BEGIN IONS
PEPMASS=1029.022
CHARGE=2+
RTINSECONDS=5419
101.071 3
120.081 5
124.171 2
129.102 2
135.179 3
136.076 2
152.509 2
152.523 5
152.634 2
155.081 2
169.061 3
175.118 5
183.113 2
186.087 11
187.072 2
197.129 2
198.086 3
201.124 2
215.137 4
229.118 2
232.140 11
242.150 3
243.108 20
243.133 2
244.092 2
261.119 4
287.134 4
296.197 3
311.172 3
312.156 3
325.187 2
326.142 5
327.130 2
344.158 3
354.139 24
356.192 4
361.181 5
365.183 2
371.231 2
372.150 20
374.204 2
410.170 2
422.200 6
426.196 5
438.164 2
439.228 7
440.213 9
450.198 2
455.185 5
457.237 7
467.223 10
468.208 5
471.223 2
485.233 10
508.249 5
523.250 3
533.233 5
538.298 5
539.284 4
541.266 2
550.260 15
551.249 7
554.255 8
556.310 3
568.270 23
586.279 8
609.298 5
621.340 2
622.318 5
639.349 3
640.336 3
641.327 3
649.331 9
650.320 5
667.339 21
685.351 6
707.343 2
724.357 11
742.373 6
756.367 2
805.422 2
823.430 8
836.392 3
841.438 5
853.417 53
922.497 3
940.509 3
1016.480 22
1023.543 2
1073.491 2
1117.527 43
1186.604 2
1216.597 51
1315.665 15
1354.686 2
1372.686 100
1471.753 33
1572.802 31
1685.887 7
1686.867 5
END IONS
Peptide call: EGGQLTVGVVTYPFTFEGR - 99%
Modified residues: none | Formula: C94H141N23O29 | Bonds covered: 17 of 18 | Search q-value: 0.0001 | Precursor neutral mass: 2056.029 Da | Residues whose order the peaks leave open: E1-G2
What each peak is: 175.118 [y1]; 232.140 [y2]; 361.181 [y3]; 508.249 [y4]; 609.298 [y5]; 756.367 [y6]; 853.417 [y7]; 1016.480 [y8]; 1117.527 [y9]; 1216.597 [y10]; 1315.665 [y11]; 1372.686 [y12]; 1471.753 [y13]; 1572.802 [y14]; 1685.887 [y15]; 187.072 [b2]; 244.092 [b3]; 372.150 [b4]; 485.233 [b5]; 586.279 [b6]; 685.351 [b7]; 742.373 [b8]; 841.438 [b9]; 940.509 [b10]; 344.158 [y3-NH3]; 836.392 [y7-NH3]; 550.260 [y9-H2O 2+]; 649.331 [y11-H2O 2+]; 1354.686 [y12-H2O]; 169.061 [b2-H2O]; 354.139 [b4-H2O]; 467.223 [b5-H2O]; 468.208 [b5-NH3]; 568.270 [b6-H2O]; 667.339 [b7-H2O]; 724.357 [b8-H2O]; 823.430 [b9-H2O]; 922.497 [b10-H2O]; 1023.543 [b11-H2O]; 1186.604 [b12-H2O]; 457.237 [a5]; 183.113 [TV-H2O internal]; 186.087 [GQ internal]; 197.129 [LT-H2O internal]; 201.124 [TV internal]; 215.137 [LT internal]; 242.150 [QL internal]; 243.108 [GGQ internal]; 356.192 [GGQL internal]; 371.231 [LTVG internal]; 101.071 [imm Q]; 120.081 [imm F]; 136.076 [imm Y]

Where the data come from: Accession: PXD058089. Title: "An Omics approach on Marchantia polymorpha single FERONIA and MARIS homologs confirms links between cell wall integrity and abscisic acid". Sample origin: Marchantia polymorpha. The sample: run type: fraction series; material: thallus with rhizoids; pooled conditions: Tak-1, Tak-2, Mpfer-1, Mpmri-1; extract: strong cation exchange fractionation; fraction: SCX fraction 7. Digestion: trypsin. Instrument used: Q Exactive Plus. Fragmentation used: HCD.